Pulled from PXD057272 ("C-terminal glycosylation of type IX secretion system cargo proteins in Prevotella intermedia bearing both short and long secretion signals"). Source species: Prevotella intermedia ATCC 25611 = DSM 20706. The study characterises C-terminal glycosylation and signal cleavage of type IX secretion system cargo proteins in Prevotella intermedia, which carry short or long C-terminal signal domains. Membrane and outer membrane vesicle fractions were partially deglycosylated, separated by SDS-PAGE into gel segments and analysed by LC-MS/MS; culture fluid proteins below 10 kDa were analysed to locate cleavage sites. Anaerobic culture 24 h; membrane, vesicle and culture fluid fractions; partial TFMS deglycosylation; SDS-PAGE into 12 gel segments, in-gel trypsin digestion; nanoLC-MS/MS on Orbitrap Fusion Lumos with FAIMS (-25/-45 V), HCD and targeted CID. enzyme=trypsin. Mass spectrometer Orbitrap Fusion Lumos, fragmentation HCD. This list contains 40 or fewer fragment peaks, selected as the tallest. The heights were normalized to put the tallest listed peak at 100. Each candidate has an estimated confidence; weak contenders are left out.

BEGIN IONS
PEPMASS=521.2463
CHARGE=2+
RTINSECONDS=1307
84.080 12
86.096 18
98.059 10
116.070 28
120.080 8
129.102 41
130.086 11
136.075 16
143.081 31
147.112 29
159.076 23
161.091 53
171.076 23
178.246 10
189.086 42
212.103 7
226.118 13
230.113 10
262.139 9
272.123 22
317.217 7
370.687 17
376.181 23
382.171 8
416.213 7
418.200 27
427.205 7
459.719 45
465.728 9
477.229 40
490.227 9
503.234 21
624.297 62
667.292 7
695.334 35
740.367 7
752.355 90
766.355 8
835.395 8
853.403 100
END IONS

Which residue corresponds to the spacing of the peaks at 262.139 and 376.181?
Gap of 114.042 observed, consistent with residue mass 114.043 for asparagine (N).

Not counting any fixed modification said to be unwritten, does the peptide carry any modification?
None to report.

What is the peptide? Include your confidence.
STTGAFTNDK
How sure: very strong, 99%
Competing matches: none

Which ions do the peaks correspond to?
84.080 -> K-17 immonium | 120.080 -> F immonium | 129.102 -> y1-18 | 130.086 -> y1-17 | 147.112 -> y1 | 159.076 -> internal TG | 161.091 -> a2 | 171.076 -> b2-18 | 189.086 -> b2 | 212.103 -> internal TGA-18 | 230.113 -> internal TGA | 262.139 -> y2 | 272.123 -> b3-18 | 376.181 -> y3 | 427.205 -> y8^2 | 477.229 -> y4 | 624.297 -> y5 | 695.334 -> y6 | 752.355 -> y7 | 835.395 -> y8-18 | 853.403 -> y8